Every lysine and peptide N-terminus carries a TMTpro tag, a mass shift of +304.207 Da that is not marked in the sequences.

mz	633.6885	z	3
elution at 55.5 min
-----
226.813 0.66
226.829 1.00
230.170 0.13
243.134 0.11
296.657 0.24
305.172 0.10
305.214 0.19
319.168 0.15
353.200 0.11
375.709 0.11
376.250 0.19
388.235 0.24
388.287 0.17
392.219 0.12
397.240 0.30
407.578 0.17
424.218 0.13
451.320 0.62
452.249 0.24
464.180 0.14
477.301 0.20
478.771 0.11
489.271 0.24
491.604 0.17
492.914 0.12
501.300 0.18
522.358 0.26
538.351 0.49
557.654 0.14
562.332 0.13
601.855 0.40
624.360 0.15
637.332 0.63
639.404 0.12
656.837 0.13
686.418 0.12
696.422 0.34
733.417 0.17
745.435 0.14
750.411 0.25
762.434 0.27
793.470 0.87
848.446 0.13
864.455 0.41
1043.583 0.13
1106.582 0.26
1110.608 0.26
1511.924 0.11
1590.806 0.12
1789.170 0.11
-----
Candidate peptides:
#1 M(+15.99)ANINLEPGTSK 99%
Mods: oxidation on M1
Elemental formula: C69[13C]14H141N17[15N]4O26S
Theoretical neutral mass: 1898.0428 Da
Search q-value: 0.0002
From protein: Predicted Zn-dependent protease (Bd0700, Q6MPY8)
Order taken from the database: A2-N3, L6-E7
Matched peaks: 793.470 y5 | 637.332 b3 | 451.320 y1 | 538.351 y2 | 864.455 b5 | 696.422 y4 | 397.240 y5²⁺ | 1106.582 b7 | 750.411 b4 | 452.249 b1 | 388.235 y5-H2O²⁺ | 305.214 intact tag | 686.418 b4-CH4SO | 639.404 y3

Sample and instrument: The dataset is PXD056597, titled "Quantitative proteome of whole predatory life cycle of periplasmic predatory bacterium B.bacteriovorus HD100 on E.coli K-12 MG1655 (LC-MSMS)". Source species: Bdellovibrio bacteriovorus HD100. The sample: strain: HD100 and K-12 MG1655; material: cell pellet; genotype: wild type; medium: Ca/HEPES buffer. Protein digestion was performed with trypsin. Instrument for these spectra: Orbitrap Fusion Lumos.